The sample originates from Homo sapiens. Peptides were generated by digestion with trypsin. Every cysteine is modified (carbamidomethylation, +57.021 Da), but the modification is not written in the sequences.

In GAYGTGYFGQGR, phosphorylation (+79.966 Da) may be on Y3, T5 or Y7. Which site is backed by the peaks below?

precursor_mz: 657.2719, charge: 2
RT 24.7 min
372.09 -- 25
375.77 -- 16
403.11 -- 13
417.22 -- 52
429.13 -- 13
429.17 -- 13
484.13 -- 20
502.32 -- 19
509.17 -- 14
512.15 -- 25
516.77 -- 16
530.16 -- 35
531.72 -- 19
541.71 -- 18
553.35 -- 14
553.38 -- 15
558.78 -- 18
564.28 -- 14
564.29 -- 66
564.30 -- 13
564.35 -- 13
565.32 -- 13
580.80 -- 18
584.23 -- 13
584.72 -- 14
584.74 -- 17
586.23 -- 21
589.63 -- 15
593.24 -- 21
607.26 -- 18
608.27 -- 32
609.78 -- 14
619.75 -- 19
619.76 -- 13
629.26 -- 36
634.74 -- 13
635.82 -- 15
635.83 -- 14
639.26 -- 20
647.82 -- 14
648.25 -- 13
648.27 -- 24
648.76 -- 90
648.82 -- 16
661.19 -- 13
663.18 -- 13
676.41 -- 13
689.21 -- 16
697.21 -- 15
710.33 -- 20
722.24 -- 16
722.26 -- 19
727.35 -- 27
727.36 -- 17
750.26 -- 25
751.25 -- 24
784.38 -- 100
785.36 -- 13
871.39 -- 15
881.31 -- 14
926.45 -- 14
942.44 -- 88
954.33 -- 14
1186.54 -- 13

The signal assigned to b3 at 372.09 and y9 at 942.44 is compatible with Y3 and not with T5. It is Y3, and not Y7, that fits b5 at 530.16, y7 at 784.38 and y9 at 942.44. GAY(ph)GTGYFGQGR, with Y3 as the site.

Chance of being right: 99%
Fragment assignments: [(372.09, "b3"), (417.22, "y4"), (512.15, "b5-H2O"), (530.16, "b5"), (564.29, "y5"), (584.23, "y10-H2O(2+)"), (584.72, "y10-NH3(2+)"), (593.24, "y10(2+)"), (619.75, "y11-H2O(2+)"), (648.27, "precursor-H2O(2+)"), (648.76, "precursor-NH3(2+)"), (710.33, "y6-NH3"), (722.26, "a7"), (727.35, "y6"), (750.26, "b7"), (784.38, "y7"), (942.44, "y9"), (954.33, "b9")]